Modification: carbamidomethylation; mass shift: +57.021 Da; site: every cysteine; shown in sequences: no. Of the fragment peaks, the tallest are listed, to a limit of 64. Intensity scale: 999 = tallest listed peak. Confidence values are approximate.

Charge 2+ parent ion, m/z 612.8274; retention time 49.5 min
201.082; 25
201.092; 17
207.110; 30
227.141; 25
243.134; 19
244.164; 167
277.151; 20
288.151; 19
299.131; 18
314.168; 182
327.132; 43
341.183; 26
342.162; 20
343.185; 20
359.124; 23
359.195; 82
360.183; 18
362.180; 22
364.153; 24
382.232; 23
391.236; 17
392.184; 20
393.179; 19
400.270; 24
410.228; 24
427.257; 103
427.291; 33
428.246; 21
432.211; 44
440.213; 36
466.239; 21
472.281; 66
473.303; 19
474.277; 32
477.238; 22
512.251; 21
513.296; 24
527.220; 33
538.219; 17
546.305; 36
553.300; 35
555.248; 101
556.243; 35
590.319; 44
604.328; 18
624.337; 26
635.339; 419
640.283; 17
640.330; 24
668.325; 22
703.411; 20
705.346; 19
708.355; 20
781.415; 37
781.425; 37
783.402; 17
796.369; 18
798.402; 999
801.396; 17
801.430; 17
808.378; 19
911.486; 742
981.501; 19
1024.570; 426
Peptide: AEILYYLDPK
Estimated confidence: 99%
Chemical formula: C59H89N11O17; Calculated monoisotopic mass: 1223.6438 Da; Matched intensity: 77%; Backbone bonds with an ion: 7 of 9; Protein's organism: Candidatus Lokiarchaeum; Measured neutral mass: 1223.640 Da
Matched peaks:
mz,ion
227.141,y2-NH3
243.134,EI internal
244.164,y2
314.168,b3
327.132,YY internal
341.183,y3-H2O
342.162,y3-NH3
359.195,y3
392.184,YLD internal
427.257,b4
472.281,y4
553.300,ILYY internal
555.248,YYLD internal
590.319,b5
635.339,y5
798.402,y6
911.486,y7
981.501,b8
1024.570,y8

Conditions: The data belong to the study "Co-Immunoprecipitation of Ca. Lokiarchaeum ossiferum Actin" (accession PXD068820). This one is from Candidatus Lokiarchaeum ossiferum. Experimental condition: material: formaldehyde-crosslinked cell lysate; treatment: anti-Lokiactin antibody pull-down; extract: immunoprecipitation, on-bead digest. The protein sample was treated with trypsin for digestion. Instrument of acquisition: timsTOF HT.